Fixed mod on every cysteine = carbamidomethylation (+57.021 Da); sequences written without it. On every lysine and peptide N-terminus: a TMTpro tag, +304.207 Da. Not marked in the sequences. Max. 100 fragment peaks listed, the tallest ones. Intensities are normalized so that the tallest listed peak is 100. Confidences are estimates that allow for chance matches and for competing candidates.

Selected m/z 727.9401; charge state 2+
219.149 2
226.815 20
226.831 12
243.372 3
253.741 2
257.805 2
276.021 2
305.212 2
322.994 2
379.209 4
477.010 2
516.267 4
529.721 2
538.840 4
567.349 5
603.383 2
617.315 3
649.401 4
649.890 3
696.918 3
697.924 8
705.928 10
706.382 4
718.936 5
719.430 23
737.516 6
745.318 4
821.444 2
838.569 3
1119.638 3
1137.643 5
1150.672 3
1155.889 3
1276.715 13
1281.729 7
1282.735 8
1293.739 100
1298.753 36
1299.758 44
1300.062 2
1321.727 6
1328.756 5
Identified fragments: 379.209 -> y(3), 516.267 -> y(4), 617.315 -> y(5), 737.516 -> b(1), 838.569 -> b(2), 538.840 -> b(4)^2, 567.349 -> b(5)^2, 718.936 -> precursor-H2O^2, 719.430 -> precursor-NH3^2, 305.212 -> tag ion
Match: KTTHGFR, 0.90
Modifications: only the fixed ones
Calculated monoisotopic mass: 1453.8651 Da
Explained intensity: 15%
Backbone bonds with an ion: 5 of 6
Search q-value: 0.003
Taxon: Bdellovibrio bacteriovorus
Order not shown by the fragments: F6-R7

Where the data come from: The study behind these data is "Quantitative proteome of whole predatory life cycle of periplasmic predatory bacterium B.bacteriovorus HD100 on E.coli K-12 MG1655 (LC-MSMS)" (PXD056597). This one is from Bdellovibrio bacteriovorus HD100. Conditions of this sample: strain: HD100 and K-12 MG1655; material: cell pellet; genotype: wild type; medium: Ca/HEPES buffer. Proteins were proteolysed with trypsin. The instrument used was Orbitrap Fusion Lumos.